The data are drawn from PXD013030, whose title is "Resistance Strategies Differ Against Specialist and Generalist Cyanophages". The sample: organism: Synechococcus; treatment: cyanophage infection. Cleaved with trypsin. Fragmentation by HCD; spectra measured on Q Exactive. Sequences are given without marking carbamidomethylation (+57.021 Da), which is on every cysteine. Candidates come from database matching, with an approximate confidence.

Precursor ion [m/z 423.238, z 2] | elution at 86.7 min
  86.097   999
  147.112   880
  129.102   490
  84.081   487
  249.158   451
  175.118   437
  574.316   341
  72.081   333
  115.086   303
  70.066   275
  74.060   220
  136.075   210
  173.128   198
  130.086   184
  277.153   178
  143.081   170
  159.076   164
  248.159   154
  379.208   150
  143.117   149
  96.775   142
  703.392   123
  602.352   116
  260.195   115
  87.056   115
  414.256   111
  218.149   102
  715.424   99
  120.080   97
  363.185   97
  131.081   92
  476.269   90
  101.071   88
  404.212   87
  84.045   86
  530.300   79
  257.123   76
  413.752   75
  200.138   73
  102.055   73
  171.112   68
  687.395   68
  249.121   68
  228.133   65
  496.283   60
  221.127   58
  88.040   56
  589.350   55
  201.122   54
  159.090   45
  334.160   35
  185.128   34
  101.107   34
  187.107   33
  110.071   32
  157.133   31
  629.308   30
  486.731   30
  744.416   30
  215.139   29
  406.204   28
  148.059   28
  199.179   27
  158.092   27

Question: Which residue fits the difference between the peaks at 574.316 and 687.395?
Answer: The step is 113.079; leucine or isoleucine (L/I) has residue mass 113.084 and matches it.

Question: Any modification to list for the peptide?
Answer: No modification to report.

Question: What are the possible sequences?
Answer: TGLGLGEAK (99%)

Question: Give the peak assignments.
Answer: 147.112 [y1], 218.149 [y2], 404.212 [y4], 574.316 [y6], 687.395 [y7], 744.416 [y8], 159.076 [b2], 129.102 [y1-H2O], 130.086 [y1-NH3], 200.138 [y2-H2O], 201.122 [y2-NH3], 74.060 [a1], 131.081 [a2], 228.133 [internal-GLG], 84.045 [immonium E-H2O], 84.081 [immonium K-NH3], 86.097 [immonium L/I], 101.107 [immonium K], 102.055 [immonium E]

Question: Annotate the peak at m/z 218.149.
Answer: m/z 218.149 is y2: the last 2 residues (AK), charge 1+.

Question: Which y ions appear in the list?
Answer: y1, y2, y4, y6, y7 and y8.

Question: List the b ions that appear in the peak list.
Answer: b2.